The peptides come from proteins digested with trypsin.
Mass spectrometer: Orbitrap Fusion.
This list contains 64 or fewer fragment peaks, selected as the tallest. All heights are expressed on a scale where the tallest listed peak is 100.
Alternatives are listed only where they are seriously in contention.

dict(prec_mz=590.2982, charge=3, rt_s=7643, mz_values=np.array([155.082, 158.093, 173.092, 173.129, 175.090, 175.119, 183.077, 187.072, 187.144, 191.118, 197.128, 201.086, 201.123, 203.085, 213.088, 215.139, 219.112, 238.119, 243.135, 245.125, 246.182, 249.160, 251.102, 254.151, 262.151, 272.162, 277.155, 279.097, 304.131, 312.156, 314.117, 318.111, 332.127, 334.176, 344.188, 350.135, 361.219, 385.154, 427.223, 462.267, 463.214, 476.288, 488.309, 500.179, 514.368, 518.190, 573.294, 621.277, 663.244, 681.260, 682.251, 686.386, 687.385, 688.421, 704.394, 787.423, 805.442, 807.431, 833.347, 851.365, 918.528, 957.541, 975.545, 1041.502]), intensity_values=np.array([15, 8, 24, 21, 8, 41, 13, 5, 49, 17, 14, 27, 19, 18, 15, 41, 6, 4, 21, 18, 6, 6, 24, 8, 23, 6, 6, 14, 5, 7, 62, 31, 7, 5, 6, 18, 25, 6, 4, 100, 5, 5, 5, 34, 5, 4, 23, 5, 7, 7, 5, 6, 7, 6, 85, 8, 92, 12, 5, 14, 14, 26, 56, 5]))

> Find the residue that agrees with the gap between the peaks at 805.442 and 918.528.
Spacing 113.086 -> leucine or isoleucine (L/I), residue mass 113.084.

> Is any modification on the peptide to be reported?
The answer is no.

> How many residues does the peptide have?
Length: 16 residues.

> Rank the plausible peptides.
EAMADYLGLTLETVSR [99%]

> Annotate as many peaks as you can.
462.27  y(4)
805.44  y(7)
704.39  y(6)
314.12  b(3)-18
975.55  y(9)
187.14  internal-LT-28
215.14  internal-LT
175.12  y(1)
500.18  b(5)-18
318.11  internal-MAD
201.09  b(2)
957.54  y(9)-18
361.22  y(3)
173.09  a(2)
251.10  internal-DY-28
262.15  y(2)
573.29  y(5)-18
173.13  internal-TV-28
243.14  internal-LE
201.12  internal-TV
350.14  internal-ADY
245.13  y(2)-17
203.09  internal-AM
197.13  internal-LT-18
851.37  b(8)
918.53  y(8)
279.10  internal-DY
183.08  b(2)-18
254.15  internal-GLT-18
158.09  y(1)-17
787.42  y(7)-18
175.09  internal-AM-28
332.13  b(3)
681.26  b(6)
663.24  b(6)-18
385.15  b(4)-18
272.16  internal-GLT
686.39  y(6)-18
277.16  internal-YL
249.16  internal-YL-28
344.19  y(3)-17
304.13  a(3)
833.35  b(8)-18
334.18  internal-YLG
187.07  internal-AD
518.19  b(5)

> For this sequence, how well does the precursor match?
Theoretical m/z = 590.2977, thus error = +0.8 ppm.

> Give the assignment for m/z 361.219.
Ion y(3) is the peak at m/z 361.219: the last 3 residues (VSR), charge 1+.